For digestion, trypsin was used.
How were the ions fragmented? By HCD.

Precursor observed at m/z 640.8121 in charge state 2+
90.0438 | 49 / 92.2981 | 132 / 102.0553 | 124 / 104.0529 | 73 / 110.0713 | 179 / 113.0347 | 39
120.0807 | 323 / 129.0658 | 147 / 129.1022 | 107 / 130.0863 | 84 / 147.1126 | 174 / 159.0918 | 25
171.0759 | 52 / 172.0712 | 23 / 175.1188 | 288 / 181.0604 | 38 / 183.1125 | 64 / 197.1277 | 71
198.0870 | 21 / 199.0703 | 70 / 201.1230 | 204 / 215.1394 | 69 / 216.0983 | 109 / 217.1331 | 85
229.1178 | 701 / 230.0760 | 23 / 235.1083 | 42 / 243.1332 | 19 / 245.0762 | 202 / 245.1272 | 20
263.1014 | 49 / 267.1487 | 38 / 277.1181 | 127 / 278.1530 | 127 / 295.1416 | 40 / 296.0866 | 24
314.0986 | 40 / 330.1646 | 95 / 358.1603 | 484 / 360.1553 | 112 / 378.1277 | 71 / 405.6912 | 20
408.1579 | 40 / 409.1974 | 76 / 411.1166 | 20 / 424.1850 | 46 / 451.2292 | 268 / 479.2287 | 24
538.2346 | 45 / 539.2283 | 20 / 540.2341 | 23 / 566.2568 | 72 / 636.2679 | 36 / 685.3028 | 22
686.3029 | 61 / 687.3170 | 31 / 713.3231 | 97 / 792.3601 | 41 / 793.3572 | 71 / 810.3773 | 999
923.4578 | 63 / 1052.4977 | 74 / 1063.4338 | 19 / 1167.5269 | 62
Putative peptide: IDEIPFDFER - 99%
Precursor error: +0.9 ppm | Intensity explained: 68% | Bonds covered: 8 of 9 | Stretches of unproven order: F8-E9
Matched peaks:
imm. E	102.0553
imm. F	120.0807
y1+	175.1188
a2+	201.1230
internal EI-CO	215.1394
internal PF-CO	217.1331
b2+	229.1178
internal FD-CO	235.1083
internal EI	243.1332
internal DE	245.0762
internal PF	245.1272
internal FD	263.1014
internal FE	277.1181
a3+	330.1646
b3+	358.1603
internal PFD	360.1553
y6++	405.6912
y3+	451.2292
y4+	566.2568
internal PFDFE	636.2679
y5+	713.3231
y6-H2O+	792.3601
y6-NH3+	793.3572
y6+	810.3773
y7+	923.4578
y8+	1052.4977
y9+	1167.5269